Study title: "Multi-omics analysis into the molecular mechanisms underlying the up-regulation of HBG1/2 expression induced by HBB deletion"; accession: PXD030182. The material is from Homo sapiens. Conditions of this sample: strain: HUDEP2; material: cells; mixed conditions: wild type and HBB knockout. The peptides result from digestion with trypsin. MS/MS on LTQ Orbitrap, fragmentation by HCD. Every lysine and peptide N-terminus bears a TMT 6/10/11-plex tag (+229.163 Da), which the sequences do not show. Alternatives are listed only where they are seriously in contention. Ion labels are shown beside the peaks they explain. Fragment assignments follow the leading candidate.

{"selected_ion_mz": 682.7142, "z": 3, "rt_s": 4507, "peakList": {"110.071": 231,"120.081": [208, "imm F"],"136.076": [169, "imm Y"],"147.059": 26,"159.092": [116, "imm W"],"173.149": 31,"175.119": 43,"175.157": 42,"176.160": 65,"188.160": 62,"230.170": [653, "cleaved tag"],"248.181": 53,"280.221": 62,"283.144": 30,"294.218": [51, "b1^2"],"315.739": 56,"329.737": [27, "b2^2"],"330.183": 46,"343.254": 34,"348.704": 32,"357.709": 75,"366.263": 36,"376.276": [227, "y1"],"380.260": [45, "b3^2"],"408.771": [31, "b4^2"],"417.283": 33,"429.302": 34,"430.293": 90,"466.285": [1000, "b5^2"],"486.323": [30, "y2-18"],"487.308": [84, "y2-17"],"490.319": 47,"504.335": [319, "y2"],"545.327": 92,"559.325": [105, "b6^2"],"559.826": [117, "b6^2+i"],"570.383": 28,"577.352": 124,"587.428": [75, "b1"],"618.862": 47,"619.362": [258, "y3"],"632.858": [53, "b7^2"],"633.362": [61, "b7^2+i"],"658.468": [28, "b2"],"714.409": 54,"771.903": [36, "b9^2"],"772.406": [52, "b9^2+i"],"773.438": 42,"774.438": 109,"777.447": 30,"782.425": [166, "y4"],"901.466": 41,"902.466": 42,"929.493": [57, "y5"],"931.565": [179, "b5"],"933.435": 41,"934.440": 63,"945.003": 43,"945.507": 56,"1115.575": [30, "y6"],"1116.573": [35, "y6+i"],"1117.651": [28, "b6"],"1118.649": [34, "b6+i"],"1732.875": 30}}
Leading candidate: KATGDWFYDQK (0.99)
Monoisotopic mass: 2045.1191 Da
Precursor error: +0.8 ppm
Explained intensity: 68%
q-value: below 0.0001
Measured neutral mass: 2045.121 Da
Residues whose order the peaks leave open: none